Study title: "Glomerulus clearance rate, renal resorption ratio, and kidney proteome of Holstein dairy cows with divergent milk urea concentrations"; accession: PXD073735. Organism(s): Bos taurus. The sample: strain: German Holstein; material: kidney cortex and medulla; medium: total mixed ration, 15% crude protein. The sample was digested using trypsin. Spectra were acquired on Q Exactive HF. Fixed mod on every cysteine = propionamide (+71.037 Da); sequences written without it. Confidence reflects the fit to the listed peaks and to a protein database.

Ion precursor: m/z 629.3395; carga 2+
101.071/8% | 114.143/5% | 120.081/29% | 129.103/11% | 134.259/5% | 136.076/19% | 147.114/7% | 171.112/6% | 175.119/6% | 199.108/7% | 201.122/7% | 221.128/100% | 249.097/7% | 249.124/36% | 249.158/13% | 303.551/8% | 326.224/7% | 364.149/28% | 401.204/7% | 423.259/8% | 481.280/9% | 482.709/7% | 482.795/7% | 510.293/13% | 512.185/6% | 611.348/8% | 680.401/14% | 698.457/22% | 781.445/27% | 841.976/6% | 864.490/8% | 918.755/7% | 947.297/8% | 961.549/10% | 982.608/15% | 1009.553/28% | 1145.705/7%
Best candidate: TFDLTAVSYLK [0.99]
Modifications: none | Elemental formula: C59H92N12O18 | Precursor mass error: -0.6 ppm | Share of listed intensity explained: 63% | Bonds covered: 7 of 10 | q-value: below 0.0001 | Protein match: Vacuolar protein sorting 13 homolog C (VPS13C, E1BPX1) | Observed mass: 1256.664 Da | Residues the ladder does not order: T1-F2, A6-V7, Y9-L10
Matched peaks: 120.081 (imm. F), 129.103 (y1-H2O), 136.076 (imm. Y), 147.114 (y1), 171.112 (int(AV)), 221.128 (a2), 249.124 (b2), 364.149 (b3), 401.204 (int(DLTA)), 423.259 (y3), 510.293 (y4), 680.401 (y6), 781.445 (y7), 1009.553 (y9)